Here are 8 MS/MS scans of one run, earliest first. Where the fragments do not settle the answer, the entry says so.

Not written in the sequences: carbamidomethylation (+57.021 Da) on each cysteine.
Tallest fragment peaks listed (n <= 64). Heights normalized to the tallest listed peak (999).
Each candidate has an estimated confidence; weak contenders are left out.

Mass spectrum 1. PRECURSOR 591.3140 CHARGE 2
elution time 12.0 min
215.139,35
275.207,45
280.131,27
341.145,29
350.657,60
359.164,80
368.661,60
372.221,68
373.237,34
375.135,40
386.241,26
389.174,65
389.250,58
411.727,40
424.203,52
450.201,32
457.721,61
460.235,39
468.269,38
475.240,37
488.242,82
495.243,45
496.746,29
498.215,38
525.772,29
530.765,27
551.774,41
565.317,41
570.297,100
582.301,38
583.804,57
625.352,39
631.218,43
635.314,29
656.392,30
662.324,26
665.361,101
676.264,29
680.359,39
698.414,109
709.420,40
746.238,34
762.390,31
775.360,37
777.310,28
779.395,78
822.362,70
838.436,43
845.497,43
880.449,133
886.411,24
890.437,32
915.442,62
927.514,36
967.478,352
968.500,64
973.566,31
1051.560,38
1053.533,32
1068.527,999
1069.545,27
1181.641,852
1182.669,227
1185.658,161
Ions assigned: [(1068.527, "y9"), (967.478, "y8"), (880.449, "y7"), (665.361, "y5"), (779.395, "y6"), (372.221, "y3-NH3"), (389.250, "y3"), (275.207, "y2"), (582.301, "precursor-H2O 2+"), (775.360, "b7-H2O"), (475.240, "y8-H2O 2+"), (215.139, "b2")]
Peptide: ITSTNFENKK (confidence 99%)

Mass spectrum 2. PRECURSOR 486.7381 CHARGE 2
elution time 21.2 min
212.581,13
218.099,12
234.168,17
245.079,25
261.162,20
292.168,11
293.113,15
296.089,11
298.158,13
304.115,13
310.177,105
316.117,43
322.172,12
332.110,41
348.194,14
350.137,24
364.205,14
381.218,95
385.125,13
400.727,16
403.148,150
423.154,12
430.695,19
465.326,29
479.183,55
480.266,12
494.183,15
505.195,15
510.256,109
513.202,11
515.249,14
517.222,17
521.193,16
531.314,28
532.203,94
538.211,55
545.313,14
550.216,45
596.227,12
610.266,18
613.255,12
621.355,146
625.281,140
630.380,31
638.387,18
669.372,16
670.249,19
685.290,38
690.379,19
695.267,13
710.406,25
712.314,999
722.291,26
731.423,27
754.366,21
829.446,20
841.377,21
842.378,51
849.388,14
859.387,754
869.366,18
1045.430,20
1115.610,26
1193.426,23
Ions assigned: [(712.314, "y6"), (859.387, "y7"), (403.148, "internal SDEA"), (625.281, "y5"), (510.256, "y4"), (310.177, "y2"), (381.218, "y3"), (316.117, "internal DEA"), (332.110, "internal SDE"), (245.079, "internal DE"), (350.137, "internal FSD"), (841.377, "y7-H2O"), (261.162, "b2"), (348.194, "b3"), (292.168, "y2-H2O")]
Peptide: IFSDEAYK (confidence 99%)

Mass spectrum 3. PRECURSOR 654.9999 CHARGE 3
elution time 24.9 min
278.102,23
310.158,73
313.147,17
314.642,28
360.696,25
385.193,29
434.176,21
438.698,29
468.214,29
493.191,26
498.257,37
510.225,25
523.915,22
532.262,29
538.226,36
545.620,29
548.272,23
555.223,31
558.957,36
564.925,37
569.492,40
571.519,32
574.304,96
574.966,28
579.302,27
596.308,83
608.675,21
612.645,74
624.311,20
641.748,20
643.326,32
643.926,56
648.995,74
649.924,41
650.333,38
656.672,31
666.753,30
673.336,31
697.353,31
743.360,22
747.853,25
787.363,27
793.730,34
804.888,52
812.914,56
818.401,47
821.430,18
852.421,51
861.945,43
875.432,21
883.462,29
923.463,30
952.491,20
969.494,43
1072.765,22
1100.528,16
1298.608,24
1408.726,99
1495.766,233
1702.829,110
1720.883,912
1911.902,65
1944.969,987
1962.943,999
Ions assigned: [(1720.883, "y15"), (1495.766, "y13"), (1408.726, "y12"), (648.995, "precursor-H2O 3+"), (852.421, "y15-NH3 2+"), (818.401, "b15-H2O 2+"), (969.494, "y8"), (538.226, "b5-NH3"), (468.214, "b4"), (385.193, "y6 2+"), (875.432, "b8-H2O")]
Peptide: QNPQSPIQTSLSKEDYK (confidence 90%)

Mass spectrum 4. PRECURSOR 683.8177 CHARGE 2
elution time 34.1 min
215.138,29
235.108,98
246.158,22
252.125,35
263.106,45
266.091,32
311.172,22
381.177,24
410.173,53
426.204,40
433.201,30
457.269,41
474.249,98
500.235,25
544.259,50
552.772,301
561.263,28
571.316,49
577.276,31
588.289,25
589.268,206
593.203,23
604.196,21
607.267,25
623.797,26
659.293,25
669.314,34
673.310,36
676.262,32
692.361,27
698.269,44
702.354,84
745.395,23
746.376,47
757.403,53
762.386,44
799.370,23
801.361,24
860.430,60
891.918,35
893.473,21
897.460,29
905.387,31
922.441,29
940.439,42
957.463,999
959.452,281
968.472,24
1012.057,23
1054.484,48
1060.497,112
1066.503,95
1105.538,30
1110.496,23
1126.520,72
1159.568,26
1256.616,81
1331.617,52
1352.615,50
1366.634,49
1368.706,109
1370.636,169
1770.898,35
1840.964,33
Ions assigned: [(957.463, "y8"), (552.772, "y9 2+"), (235.108, "a2"), (410.173, "b3"), (544.259, "y9-NH3 2+"), (1366.634, "precursor"), (746.376, "y6"), (263.106, "b2"), (940.439, "y8-NH3")]
Peptide: DFFPNENNELK (confidence 90%)

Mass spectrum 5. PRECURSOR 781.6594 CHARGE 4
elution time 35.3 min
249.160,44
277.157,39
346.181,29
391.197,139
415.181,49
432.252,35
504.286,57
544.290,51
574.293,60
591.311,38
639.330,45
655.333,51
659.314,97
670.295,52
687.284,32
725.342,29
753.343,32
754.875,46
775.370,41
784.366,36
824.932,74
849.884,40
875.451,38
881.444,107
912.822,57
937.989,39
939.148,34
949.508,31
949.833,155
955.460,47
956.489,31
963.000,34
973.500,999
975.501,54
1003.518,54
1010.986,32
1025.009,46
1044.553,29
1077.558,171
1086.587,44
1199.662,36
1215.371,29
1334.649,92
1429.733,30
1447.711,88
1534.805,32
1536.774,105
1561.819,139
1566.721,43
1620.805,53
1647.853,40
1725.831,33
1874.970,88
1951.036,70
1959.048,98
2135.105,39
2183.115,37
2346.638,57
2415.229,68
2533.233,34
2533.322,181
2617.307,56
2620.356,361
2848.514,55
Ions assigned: [(973.500, "y8"), (2620.356, "y23"), (2533.322, "y22"), (949.833, "y25 3+"), (391.197, "b3"), (1951.036, "y17"), (574.293, "b5-NH3"), (504.286, "b4"), (249.160, "a2"), (1086.587, "y9"), (277.157, "b2"), (591.311, "b5"), (1199.662, "y10"), (432.252, "y3"), (963.000, "b17 2+"), (956.489, "y8-NH3"), (1044.553, "y18 2+")]
Peptide: LYNISPGYQHPKDPNSLLIPTDVEKER (confidence 90%)

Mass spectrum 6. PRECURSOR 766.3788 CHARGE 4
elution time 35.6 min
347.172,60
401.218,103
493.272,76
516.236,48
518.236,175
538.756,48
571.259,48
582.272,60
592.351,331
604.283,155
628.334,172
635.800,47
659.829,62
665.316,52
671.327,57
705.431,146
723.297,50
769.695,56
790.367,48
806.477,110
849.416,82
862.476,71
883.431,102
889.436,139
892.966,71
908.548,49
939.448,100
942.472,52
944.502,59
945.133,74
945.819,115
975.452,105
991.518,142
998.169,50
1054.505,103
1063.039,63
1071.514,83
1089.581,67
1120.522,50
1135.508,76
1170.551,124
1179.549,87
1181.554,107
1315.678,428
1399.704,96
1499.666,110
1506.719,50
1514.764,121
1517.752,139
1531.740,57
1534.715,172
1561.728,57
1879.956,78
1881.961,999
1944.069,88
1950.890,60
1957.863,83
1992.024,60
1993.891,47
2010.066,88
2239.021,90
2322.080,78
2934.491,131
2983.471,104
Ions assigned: [(1881.961, "y17"), (592.351, "y5"), (518.236, "b11-H2O 2+"), (705.431, "y6"), (2934.491, "y27"), (1170.551, "b23-H2O 2+"), (806.477, "y7"), (1181.554, "b12"), (939.448, "b10"), (2239.021, "b22-H2O"), (2010.066, "y18"), (1179.549, "b23 2+"), (493.272, "y4"), (945.133, "y26 3+"), (892.966, "y16 2+"), (1992.024, "y18-H2O"), (347.172, "b8-H2O 2+"), (582.272, "b12-H2O 2+"), (1120.522, "b22-NH3 2+")]
Peptide: AGTGLSSHEVNQPGAYRDVTDTTIVAQFK (confidence 90%)

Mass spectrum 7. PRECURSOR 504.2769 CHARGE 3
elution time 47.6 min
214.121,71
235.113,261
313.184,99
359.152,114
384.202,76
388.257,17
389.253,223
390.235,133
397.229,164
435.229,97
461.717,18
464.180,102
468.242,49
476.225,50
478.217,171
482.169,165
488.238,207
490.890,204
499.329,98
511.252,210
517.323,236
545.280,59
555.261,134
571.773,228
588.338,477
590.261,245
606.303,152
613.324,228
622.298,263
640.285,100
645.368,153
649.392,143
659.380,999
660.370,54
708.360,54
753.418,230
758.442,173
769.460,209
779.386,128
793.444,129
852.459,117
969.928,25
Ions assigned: [(659.380, "y7"), (588.338, "y6"), (622.298, "b5-H2O"), (758.442, "y8"), (852.459, "b7"), (640.285, "b5"), (388.257, "y4")]
Peptide: FSELYLVAAEAAVK (confidence 90%)

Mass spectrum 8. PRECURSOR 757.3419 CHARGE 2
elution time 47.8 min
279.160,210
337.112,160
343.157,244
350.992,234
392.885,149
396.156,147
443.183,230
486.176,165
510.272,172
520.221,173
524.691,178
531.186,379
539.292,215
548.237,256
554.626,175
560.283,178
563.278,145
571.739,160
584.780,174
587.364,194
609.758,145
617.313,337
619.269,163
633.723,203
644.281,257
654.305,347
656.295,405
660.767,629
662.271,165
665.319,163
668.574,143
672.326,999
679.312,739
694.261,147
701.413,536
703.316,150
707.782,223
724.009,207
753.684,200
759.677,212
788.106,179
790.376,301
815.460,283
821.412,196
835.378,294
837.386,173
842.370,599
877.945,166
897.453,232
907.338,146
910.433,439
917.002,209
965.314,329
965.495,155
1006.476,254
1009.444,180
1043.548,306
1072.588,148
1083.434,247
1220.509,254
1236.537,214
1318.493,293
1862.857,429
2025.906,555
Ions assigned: [(672.326, "b6"), (679.312, "y6"), (842.370, "y7"), (654.305, "b6-H2O"), (835.378, "b7"), (548.237, "y5-NH3"), (662.271, "y6-NH3")]
Peptide: SEIDNLYNGNDFI (confidence 60%)

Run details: In terms of species, the sample is from Flavobacterium johnsoniae. Membranes pelleted by ultracentrifugation, inner membrane solubilized with N-lauroylsarcosine; FASP trypsin digestion; nanoElute2 60 min gradient, C18 25 cm column; timsTOF Pro PASEF; PEAKS label-free quantification. The peptides result from digestion with trypsin. MS used: timsTOF Pro.